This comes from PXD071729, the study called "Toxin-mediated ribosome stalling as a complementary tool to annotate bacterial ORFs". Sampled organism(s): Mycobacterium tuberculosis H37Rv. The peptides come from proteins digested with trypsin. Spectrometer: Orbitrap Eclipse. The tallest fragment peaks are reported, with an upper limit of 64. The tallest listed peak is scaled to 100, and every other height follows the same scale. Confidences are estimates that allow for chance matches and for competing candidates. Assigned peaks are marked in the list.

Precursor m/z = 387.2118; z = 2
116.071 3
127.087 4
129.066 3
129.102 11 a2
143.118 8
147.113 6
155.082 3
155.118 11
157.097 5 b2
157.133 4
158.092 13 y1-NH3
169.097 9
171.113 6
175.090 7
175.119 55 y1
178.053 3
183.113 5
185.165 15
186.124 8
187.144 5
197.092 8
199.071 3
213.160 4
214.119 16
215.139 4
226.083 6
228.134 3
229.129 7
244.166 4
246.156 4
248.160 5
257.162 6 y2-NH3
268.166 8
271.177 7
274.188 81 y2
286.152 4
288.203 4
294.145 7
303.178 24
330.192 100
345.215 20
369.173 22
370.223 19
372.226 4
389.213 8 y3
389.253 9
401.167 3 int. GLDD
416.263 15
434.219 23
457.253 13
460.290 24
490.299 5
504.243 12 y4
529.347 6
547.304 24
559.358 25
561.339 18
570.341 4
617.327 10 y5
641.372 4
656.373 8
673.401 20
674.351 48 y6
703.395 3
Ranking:
- VGLDDVR 95%
PTMs: none | Calculated mass: 772.4079 Da | Error: +1.5 ppm | Backbone bonds with an ion: 6 of 6
Likely co-fragmented peptide: VNVATLR/2 at m/z 386.74, with b2 214.12, y2 288.20, y3 389.25, y4 460.29, y5 559.36, y6 673.40